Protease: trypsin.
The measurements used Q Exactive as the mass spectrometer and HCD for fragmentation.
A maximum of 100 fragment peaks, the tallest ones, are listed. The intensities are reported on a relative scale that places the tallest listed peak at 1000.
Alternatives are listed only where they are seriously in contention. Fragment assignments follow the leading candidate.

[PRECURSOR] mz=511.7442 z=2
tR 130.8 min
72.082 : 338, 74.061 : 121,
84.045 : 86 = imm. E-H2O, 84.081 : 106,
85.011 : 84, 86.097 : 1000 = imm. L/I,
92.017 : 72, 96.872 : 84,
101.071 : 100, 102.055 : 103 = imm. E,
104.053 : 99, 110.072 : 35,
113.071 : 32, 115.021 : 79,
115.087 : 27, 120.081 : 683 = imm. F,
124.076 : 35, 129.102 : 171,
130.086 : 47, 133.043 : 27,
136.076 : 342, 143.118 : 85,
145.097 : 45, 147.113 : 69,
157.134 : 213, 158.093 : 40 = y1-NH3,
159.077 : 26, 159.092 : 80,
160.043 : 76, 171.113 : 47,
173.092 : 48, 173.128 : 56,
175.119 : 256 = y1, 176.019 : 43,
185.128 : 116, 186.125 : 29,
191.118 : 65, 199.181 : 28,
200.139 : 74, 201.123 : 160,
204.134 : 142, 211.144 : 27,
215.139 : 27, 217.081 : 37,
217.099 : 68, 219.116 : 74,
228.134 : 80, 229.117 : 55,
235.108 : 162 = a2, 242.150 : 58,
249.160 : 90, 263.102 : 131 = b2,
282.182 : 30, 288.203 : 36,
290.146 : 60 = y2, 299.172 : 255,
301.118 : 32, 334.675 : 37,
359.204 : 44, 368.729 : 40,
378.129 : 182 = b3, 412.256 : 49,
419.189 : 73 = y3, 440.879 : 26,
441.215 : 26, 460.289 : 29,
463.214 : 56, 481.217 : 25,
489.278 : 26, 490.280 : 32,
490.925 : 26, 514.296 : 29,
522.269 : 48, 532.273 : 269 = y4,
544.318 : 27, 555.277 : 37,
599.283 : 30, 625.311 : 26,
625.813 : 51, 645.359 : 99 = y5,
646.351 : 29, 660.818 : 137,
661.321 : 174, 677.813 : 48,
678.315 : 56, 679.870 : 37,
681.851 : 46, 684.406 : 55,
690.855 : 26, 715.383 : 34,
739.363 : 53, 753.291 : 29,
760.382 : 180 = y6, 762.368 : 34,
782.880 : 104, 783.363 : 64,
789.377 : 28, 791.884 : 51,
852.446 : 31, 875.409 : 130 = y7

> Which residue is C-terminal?
That is arginine (R).

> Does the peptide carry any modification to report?
No, there is none to report.

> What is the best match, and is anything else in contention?
1) FDDILEDR	0.99